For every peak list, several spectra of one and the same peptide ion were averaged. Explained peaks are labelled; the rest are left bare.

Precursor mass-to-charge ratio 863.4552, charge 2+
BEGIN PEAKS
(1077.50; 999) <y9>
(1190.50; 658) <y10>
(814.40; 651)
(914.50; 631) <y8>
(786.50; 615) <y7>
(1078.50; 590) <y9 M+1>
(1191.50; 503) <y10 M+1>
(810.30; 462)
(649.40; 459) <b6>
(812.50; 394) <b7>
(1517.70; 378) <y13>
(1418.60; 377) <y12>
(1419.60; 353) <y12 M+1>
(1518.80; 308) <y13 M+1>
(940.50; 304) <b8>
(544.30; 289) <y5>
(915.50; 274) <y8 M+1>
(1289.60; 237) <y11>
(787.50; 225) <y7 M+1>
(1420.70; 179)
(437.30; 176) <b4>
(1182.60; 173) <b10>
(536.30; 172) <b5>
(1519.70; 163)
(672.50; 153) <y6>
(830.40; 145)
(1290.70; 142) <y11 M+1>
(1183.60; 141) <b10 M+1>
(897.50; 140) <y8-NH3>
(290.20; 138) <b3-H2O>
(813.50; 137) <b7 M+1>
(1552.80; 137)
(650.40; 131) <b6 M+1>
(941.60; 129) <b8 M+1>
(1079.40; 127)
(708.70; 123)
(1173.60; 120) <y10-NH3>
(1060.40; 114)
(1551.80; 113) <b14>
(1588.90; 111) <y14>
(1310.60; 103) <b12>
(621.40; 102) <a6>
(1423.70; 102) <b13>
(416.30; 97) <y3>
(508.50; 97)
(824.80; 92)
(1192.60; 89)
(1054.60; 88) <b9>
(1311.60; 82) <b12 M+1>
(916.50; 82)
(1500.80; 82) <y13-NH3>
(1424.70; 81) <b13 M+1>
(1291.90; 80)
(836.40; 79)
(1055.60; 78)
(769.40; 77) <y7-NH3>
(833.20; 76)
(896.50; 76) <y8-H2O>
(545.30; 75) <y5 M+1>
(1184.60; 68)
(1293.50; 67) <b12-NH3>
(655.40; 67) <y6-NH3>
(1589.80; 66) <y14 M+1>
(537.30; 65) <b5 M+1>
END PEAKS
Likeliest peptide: HAVEVLYQNQGALQR
Conf.: firm
Modified residues: none
Calculated monoisotopic mass: 1724.8958 Da
Explained intensity: 79%
Backbone bonds with an ion: 13 of 14
Protein match: 3-deoxy-D-manno-octulosonic acid transferase (waaA, P0AC75)
Position in protein: 397-411
Species: Escherichia coli
Order not shown by the fragments: G11-A12

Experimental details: The material is from Escherichia coli. Fragmentation method: CID. Expect fragment mass errors of up to 0.5 m/z.